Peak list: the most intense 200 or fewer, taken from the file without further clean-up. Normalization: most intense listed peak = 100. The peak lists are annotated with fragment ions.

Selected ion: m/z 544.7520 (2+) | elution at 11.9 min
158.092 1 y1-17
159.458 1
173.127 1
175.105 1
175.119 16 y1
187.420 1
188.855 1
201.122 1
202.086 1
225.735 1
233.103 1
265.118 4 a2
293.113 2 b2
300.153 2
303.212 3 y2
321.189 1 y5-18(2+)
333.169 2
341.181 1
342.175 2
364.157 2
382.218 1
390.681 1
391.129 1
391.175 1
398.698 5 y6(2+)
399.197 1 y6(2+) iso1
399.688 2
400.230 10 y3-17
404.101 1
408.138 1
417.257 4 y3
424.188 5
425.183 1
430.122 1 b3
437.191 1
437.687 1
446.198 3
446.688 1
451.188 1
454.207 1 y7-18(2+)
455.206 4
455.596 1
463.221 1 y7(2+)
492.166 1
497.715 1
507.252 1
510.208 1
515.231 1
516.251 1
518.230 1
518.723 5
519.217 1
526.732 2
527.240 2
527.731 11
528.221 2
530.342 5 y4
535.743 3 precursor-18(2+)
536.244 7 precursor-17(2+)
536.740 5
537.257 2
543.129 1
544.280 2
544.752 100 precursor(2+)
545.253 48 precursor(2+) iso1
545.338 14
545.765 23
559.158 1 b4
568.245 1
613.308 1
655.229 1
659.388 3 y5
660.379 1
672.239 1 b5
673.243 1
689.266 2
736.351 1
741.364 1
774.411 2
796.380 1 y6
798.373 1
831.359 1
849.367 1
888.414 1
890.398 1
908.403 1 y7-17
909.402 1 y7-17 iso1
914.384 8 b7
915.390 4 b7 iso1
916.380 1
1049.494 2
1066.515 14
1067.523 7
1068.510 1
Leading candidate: YEDEINKR + a sodium ion in place of a proton (+21.982 Da) (site open)
Probability: 90%
Not ruled out: nothing close

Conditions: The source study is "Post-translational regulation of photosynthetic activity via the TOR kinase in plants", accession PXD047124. The sample was obtained from Nicotiana benthamiana. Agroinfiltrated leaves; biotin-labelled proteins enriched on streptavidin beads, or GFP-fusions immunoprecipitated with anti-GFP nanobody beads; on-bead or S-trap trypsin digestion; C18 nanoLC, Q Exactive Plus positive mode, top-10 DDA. Conditions of this sample: material: leaf; treatment: biotin labelling; time: 30 min; extract: streptavidin enrichment of biotinylated proteins. The protease used was trypsin. Fragmentation used: HCD.